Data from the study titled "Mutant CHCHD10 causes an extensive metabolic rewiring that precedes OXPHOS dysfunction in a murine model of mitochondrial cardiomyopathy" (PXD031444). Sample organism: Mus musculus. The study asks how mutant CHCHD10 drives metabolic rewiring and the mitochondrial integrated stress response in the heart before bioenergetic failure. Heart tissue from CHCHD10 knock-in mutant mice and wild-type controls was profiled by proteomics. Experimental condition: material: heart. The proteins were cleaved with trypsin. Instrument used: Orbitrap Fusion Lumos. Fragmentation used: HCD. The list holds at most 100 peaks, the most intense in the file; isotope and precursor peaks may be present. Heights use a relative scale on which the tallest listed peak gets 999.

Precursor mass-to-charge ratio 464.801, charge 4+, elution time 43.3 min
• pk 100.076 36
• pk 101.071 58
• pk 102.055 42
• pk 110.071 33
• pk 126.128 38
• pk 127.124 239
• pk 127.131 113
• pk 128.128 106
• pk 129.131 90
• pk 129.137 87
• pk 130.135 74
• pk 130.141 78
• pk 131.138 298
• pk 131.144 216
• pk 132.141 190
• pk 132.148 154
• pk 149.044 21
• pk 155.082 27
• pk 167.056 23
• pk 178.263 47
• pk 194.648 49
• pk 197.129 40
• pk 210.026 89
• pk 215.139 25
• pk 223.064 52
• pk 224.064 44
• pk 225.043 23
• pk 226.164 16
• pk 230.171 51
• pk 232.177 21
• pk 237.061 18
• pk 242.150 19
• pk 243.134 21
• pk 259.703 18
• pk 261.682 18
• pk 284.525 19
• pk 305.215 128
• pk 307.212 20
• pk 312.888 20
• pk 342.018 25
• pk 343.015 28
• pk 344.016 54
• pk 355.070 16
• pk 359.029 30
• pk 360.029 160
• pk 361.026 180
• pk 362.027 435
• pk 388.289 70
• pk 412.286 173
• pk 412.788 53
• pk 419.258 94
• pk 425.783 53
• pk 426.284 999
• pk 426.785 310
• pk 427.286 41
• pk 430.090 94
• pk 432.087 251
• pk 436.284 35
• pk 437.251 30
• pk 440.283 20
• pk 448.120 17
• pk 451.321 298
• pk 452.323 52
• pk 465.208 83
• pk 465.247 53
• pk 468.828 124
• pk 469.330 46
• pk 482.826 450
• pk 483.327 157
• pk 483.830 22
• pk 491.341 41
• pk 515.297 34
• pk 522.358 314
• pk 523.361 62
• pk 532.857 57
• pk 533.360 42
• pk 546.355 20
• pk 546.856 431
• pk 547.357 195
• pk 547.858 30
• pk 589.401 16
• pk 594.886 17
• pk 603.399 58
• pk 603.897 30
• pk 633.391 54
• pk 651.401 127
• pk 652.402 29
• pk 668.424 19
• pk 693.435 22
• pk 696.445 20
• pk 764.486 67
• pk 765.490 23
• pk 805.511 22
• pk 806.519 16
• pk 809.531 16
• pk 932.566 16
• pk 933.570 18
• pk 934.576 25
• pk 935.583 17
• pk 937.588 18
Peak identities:
Q immonium	101.071
E immonium	102.055
reporter ion	126.128
reporter ion	127.124
reporter ion	127.131
reporter ion	128.128
reporter ion	129.131
reporter ion	129.137
reporter ion	130.135
reporter ion	130.141
reporter ion	131.138
reporter ion	131.144
reporter ion	132.141
reporter ion	132.148
LE-CO internal	215.139
y1^2	226.164
IQ internal	242.150
LE internal	243.134
y2^2	261.682
intact tag	305.215
b1	419.258
b2^2	426.284
b2^2+i	426.785
b2^2+2i	427.286
y1	451.321
y1+i	452.323
b3^2	482.826
b3^2+i	483.327
b3^2+2i	483.830
y2	522.358
y2+i	523.361
b4^2	546.856
b4^2+i	547.357
b4^2+2i	547.858
b5-NH3^2	594.886
b5^2	603.399
b5^2+i	603.897
y3-H2O	633.391
y3	651.401
y3+i	652.402
y4	764.486
y4+i	765.490
Call: [TMTpro]-NK[TMTpro]IQLEAK[TMTpro] [secure]
PTMs: a TMTpro tag on the N-terminus, a TMTpro tag on K2 and a TMTpro tag on K8; Neutral mass: 1855.175 Da; Order not fixed by the main ion series: none